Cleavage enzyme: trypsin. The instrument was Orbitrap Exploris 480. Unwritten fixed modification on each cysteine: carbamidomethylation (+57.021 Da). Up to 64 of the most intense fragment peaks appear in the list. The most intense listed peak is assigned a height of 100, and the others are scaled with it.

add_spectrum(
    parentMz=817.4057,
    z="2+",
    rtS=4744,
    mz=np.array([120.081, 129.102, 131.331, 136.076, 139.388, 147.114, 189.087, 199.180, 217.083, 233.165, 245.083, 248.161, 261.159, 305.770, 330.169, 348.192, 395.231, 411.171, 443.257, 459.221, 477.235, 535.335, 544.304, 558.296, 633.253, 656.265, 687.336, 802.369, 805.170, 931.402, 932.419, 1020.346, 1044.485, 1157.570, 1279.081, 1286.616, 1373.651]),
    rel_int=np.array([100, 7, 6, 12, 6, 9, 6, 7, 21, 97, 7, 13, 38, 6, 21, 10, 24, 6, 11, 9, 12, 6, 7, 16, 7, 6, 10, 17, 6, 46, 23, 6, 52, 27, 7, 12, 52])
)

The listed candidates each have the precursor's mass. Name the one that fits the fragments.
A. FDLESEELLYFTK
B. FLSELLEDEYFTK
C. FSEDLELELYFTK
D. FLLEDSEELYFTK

FLSELLEDEYFTK, candidate B. b and y ions with a match: 4 for A, 14 for B, 4 for C and 7 for D.

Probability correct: 0.99
Annotated peaks:
- 147.11: y(1)
- 248.16: y(2)
- 395.23: y(3)
- 558.30: y(4)
- 687.34: y(5)
- 802.37: y(6)
- 931.40: y(7)
- 1044.49: y(8)
- 1157.57: y(9)
- 1286.62: y(10)
- 1373.65: y(11)
- 261.16: b(2)
- 348.19: b(3)
- 477.24: b(4)
- 129.10: y(1)-H2O
- 459.22: b(4)-H2O
- 233.17: a(2)
- 189.09: SE-CO internal
- 217.08: SE internal
- 330.17: LSE internal
- 120.08: imm(F)
- 136.08: imm(Y)